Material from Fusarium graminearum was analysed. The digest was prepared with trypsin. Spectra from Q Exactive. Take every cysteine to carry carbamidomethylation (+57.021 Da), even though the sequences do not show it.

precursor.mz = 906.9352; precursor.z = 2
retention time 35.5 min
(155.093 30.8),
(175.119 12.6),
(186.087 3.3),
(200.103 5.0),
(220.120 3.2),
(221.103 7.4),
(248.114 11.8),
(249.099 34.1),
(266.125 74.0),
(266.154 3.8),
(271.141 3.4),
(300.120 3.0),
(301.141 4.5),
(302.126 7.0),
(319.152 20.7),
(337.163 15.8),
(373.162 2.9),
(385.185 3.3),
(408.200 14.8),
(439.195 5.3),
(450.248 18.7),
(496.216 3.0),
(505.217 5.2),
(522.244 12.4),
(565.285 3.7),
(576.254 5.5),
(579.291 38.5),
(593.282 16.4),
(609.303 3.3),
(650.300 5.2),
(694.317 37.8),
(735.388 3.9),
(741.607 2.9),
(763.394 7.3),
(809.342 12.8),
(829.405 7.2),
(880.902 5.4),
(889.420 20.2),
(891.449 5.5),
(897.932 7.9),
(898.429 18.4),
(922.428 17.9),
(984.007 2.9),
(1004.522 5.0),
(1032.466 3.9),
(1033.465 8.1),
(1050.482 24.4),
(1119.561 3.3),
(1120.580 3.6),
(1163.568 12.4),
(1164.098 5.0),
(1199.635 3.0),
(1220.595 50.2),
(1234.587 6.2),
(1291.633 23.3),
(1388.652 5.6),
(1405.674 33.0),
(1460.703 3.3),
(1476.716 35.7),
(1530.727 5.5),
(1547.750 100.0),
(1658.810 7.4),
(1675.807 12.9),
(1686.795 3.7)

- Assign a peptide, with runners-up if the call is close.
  {"HQAANAGIQLDDEGFAR": "confident"}

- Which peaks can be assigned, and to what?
  y15 (1547.750); b2 (266.125); y11 (1220.595); y5 (579.291); y6 (694.317); y14 (1476.716); b2-NH3 (249.099); y13 (1405.674); y9 (1050.482); y12 (1291.633); b3-H2O (319.152); y4 (450.248); p-NH3^2+ (898.429); y8 (922.428); b6 (593.282); b3 (337.163); b4 (408.200); y16 (1675.807); y7 (809.342); y1 (175.119); b5 (522.244); y10 (1163.568); b2-H2O (248.114); y9-NH3 (1033.465); p-H2O^2+ (897.932); b8 (763.394); y16-H2O^2+ (829.405); b12 (1234.587); y13-NH3 (1388.652); b6-NH3 (576.254); y15-NH3 (1530.727); b9 (891.449); b7 (650.300); b5-NH3 (505.217); b10 (1004.522); int(QA) (200.103); y9-H2O (1032.466); a8 (735.388); a6 (565.285); int(QAA) (271.141); b11 (1119.561); int(QAAN) (385.185); int(AN) (186.087)

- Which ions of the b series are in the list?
  b2, b3, b4, b5, b6, b7, b8, b9, b10, b11 and b12.